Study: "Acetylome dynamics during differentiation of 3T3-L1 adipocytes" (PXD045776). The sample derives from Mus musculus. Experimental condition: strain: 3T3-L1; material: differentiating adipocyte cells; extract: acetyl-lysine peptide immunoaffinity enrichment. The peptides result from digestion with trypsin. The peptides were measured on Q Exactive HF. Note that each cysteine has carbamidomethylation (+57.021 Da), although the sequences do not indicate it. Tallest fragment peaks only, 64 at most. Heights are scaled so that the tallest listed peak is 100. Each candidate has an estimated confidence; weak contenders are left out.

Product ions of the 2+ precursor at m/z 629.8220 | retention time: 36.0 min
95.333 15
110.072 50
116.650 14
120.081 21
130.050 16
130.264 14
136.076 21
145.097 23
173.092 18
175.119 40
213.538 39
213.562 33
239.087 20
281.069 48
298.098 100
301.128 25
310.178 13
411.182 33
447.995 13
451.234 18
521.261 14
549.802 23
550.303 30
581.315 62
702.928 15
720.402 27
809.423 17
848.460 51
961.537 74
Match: CHLQK(ac)VFER (0.99)
PTMs: acetylation on K5 | Monoisotopic mass: 1257.6288 Da | Share of listed intensity explained: 53% | Bonds covered: 7 of 8 | Residues the ladder does not order: F7-E8
Fragment matches: y(1) at 175.12 | y(3) at 451.23 | y(4) at 550.30 | y(5) at 720.40 | y(6) at 848.46 | y(7) at 961.54 | y(8)^2+ at 549.80 | b(2) at 298.10 | b(3) at 411.18 | H immonium at 110.07 | F immonium at 120.08